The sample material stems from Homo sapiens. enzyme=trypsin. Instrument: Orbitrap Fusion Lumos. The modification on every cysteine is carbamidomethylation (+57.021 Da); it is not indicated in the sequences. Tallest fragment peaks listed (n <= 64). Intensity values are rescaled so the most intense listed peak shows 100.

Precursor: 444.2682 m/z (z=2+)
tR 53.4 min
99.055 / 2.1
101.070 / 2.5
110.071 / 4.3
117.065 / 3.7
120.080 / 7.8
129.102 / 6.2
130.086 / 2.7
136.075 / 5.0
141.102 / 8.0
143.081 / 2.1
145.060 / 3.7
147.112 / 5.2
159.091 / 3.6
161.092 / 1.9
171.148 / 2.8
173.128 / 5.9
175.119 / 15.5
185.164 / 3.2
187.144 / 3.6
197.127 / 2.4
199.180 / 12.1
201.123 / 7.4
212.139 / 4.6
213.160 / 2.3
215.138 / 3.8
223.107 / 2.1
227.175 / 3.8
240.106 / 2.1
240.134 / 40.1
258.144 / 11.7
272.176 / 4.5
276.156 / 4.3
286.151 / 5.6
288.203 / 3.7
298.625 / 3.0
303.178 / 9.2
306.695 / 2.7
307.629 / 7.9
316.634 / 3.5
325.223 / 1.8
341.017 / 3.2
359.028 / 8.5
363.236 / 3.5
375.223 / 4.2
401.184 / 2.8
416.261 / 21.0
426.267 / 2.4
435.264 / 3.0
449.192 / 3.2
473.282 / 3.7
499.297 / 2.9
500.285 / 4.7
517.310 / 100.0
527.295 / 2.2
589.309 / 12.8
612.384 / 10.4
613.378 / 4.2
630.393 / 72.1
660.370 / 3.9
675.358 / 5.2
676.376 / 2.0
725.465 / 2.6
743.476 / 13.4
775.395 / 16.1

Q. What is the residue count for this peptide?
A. 8 amino acid residues.

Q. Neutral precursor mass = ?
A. The value is 886.522 Da, the product of (m/z − 1.00728) and 2.

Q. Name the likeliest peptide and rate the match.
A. GSLLTLQR - high, 99%

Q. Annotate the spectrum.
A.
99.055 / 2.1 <unassigned>
101.070 / 2.5 <immonium Q>
110.071 / 4.3 <unassigned>
117.065 / 3.7 <a2>
120.080 / 7.8 <unassigned>
129.102 / 6.2 <unassigned>
130.086 / 2.7 <unassigned>
136.075 / 5.0 <unassigned>
141.102 / 8.0 <unassigned>
143.081 / 2.1 <unassigned>
145.060 / 3.7 <b2>
147.112 / 5.2 <unassigned>
159.091 / 3.6 <unassigned>
161.092 / 1.9 <unassigned>
171.148 / 2.8 <unassigned>
173.128 / 5.9 <internal SL-CO>
175.119 / 15.5 <y1>
185.164 / 3.2 <unassigned>
187.144 / 3.6 <internal LT-CO>
197.127 / 2.4 <internal LT-H2O>
199.180 / 12.1 <internal LL-CO>
201.123 / 7.4 <internal SL>
212.139 / 4.6 <unassigned>
213.160 / 2.3 <unassigned>
215.138 / 3.8 <internal LT>
223.107 / 2.1 <unassigned>
227.175 / 3.8 <internal LL>
240.106 / 2.1 <unassigned>
240.134 / 40.1 <b3-H2O>
258.144 / 11.7 <b3>
272.176 / 4.5 <unassigned>
276.156 / 4.3 <unassigned>
286.151 / 5.6 <y2-NH3>
288.203 / 3.7 <unassigned>
298.625 / 3.0 <unassigned>
303.178 / 9.2 <y2>
306.695 / 2.7 <y5-H2O²⁺>
307.629 / 7.9 <unassigned>
316.634 / 3.5 <unassigned>
325.223 / 1.8 <unassigned>
341.017 / 3.2 <unassigned>
359.028 / 8.5 <unassigned>
363.236 / 3.5 <y6-H2O²⁺>
375.223 / 4.2 <unassigned>
401.184 / 2.8 <unassigned>
416.261 / 21.0 <y3>
426.267 / 2.4 <unassigned>
435.264 / 3.0 <prec-H2O²⁺>
449.192 / 3.2 <unassigned>
473.282 / 3.7 <unassigned>
499.297 / 2.9 <y4-H2O>
500.285 / 4.7 <y4-NH3>
517.310 / 100.0 <y4>
527.295 / 2.2 <unassigned>
589.309 / 12.8 <unassigned>
612.384 / 10.4 <y5-H2O>
613.378 / 4.2 <unassigned>
630.393 / 72.1 <y5>
660.370 / 3.9 <unassigned>
675.358 / 5.2 <unassigned>
676.376 / 2.0 <unassigned>
725.465 / 2.6 <y6-H2O>
743.476 / 13.4 <y6>
775.395 / 16.1 <unassigned>

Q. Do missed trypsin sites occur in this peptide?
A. No missed sites.

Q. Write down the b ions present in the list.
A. b2 and b3.